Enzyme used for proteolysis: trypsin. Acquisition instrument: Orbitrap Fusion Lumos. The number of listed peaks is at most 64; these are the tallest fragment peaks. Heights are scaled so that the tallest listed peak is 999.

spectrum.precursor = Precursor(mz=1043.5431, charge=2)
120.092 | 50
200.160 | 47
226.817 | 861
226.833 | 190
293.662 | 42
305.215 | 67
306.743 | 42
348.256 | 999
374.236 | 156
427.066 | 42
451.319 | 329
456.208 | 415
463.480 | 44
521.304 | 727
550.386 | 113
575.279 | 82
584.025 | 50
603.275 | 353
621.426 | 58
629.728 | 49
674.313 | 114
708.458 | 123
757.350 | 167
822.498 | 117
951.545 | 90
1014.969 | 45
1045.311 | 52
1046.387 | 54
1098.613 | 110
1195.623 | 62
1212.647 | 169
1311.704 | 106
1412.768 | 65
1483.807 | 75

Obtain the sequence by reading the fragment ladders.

The precursor m/z of 1043.5431 at charge 2+ translates to a neutral mass of 2085.072 Da.

y ions, from the C-terminus, starting at water plus a proton (19.018):
y1 451.319: +432.301 = K(+304.21)
y2 550.386: +99.067 = V
y3 621.426: +71.040 = A
y4 708.458: +87.032 = S
y5 822.498: +114.040 = N
y6 951.545: +129.047 = E
y7 1098.613: +147.068 = F
y8 1212.647: +114.034 = N
y10 1412.768: +200.121 = tentatively L/I + S, or T + V, order unknown
y11 1483.807: +71.039 = A
Delta mass, final y ion to intact peptide (MH+): 602.27 = an unassigned stretch

b-ion series, N-terminus onward, starting at 1.007 (a proton):
b1 456.208: +455.201 = C(+47.98) with the terminal +304.21
b2 603.275: +147.067 = F
b3 674.313: +71.038 = A

Reading, N- to C-terminus: [+304.2071]-C[+47.9847]FA<gap 200.121>NFENSAVK[+304.2071] (unresolved stretches are given as masses).

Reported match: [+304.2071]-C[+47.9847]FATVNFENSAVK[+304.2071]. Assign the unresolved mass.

TV accounts for the 200.121 gap (calc. 200.116).
Total: 2085.070 Da calculated, 2085.072 Da from the precursor.

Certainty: 90%
What each peak is: 305.215 tag ion, 451.319 y1, 456.208 b1, 550.386 y2, 575.279 a2, 603.275 b2, 621.426 y3, 674.313 b3, 708.458 y4, 757.350 b4-18, 822.498 y5, 951.545 y6, 1098.613 y7, 1195.623 y8-17, 1212.647 y8, 1412.768 y10, 1483.807 y11